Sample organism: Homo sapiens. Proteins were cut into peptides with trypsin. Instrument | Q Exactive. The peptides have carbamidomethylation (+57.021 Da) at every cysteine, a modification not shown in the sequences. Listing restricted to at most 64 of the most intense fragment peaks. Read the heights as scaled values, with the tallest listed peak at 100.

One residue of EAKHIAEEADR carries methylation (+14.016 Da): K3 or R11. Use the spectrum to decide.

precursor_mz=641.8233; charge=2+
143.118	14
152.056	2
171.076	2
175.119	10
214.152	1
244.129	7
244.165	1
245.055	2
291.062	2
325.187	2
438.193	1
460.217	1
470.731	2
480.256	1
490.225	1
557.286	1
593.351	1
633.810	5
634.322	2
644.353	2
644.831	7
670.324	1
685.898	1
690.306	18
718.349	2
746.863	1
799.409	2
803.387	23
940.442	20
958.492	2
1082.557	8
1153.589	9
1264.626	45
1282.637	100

Checked against y6 at 690.306, y7 at 803.387 and y8 at 940.442: K3 fits, no fit for R11. Result: site K3, EAK[+14.0157]HIAEEADR.

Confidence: good
Labelled peaks: 175.119 y1, 490.225 y4, 690.306 y6, 803.387 y7, 940.442 y8, 470.731 y8^2, 1082.557 y9, 1153.589 y10, 480.256 b4, 325.187 b3-H2O, 1282.637 p